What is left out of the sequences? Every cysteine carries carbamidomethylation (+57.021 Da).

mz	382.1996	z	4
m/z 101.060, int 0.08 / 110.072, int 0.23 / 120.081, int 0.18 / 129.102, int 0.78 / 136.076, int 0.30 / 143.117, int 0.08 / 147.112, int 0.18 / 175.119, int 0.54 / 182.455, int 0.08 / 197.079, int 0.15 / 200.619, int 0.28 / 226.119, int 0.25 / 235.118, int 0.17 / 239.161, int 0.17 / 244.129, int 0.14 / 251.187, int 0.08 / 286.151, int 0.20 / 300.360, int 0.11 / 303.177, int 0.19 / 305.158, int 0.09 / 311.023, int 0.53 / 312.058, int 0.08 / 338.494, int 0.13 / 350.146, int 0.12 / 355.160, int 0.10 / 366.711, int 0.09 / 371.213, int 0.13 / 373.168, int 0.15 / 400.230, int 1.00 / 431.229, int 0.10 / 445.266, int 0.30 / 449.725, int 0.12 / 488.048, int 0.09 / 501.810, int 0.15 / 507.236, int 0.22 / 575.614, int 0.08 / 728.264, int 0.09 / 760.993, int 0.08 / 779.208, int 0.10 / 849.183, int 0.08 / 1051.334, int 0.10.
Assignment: DKEYKPHDIPQR, 98%
Modifications: none; Formula: C67H104N20O21; Monoisotopic mass: 1524.7685 Da; Precursor error: +0.5 ppm; Intensity explained: 51%; Bond coverage: 7 of 11; Protein: Lysine-specific demethylase 5B (Kdm5b, Q80Y84); Taxon: Mus musculus; Precursor neutral mass: 1524.769 Da
Peak assignments: 110.072 (immonium H), 136.076 (immonium Y), 175.119 (y(1)), 200.619 (y(3)++), 226.119 (b(2)-H2O), 235.118 (internal PH), 244.129 (b(2)), 286.151 (y(2)-NH3), 303.177 (y(2)), 338.494 (b(8)+++), 350.146 (internal PHD), 355.160 (b(3)-H2O), 373.168 (b(3)), 400.230 (y(3)), 449.725 (b(7)++), 507.236 (b(8)++)

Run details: The biological source of the sample is Mus musculus. The protein sample was treated with trypsin for digestion. Acquisition: HCD on Q Exactive.